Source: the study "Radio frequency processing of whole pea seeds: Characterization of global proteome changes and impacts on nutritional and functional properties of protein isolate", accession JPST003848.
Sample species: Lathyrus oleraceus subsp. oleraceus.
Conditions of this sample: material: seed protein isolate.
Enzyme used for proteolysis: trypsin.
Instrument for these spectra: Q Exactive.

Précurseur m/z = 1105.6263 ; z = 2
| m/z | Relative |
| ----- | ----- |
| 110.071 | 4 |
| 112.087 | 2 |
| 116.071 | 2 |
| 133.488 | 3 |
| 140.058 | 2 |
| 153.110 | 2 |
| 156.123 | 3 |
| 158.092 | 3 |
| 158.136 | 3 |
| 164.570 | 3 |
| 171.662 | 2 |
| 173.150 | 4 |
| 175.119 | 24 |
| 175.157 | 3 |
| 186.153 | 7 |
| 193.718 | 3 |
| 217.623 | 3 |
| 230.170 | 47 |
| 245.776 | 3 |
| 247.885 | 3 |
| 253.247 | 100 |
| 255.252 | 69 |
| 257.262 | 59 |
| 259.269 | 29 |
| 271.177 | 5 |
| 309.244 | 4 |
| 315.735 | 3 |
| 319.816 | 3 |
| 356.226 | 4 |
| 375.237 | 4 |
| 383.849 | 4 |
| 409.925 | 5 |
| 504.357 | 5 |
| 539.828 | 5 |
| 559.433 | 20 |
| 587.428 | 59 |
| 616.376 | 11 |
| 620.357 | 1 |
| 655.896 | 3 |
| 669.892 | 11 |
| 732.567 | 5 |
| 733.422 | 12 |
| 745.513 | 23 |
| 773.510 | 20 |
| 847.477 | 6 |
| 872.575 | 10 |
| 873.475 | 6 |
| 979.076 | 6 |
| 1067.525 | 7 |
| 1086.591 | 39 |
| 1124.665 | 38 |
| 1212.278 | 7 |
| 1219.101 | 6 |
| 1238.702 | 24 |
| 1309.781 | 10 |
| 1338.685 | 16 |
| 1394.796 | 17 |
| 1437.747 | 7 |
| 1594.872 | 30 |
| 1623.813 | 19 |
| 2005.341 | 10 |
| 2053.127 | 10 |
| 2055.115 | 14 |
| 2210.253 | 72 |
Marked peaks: 175.119 y1; 375.237 y3; 616.376 y6; 873.475 y9; 1086.591 y11; 1338.685 y13; 1437.747 y14; 1623.813 y15; 587.428 b1; 773.510 b2; 872.575 b3; 1124.665 b5; 1238.702 b6; 1394.796 b8; 733.422 b9(2+); 1594.872 b10; 847.477 b11(2+); 158.092 y1-NH3; 271.177 y2-NH3; 559.433 a1; 745.513 a2; 2210.253 p; 110.071 immonium H; 112.087 immonium R-NH3; 230.170 intact tag
ID: [TMT6plex]-K[TMT6plex]WVHDNVGAEVAASLR (prob. 0.99)
Calculated mass: 2209.2373 Da | Intensity explained: 55% | Bond coverage: 12 of 15 | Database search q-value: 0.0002 | Protein match: Triose-phosphate isomerase (KIW84_057850, A0A9D5ANH2) | Location: 191-206 | Taxon: Pisum sativum | Order not fixed by the main ion series: H4-D5, S14-L15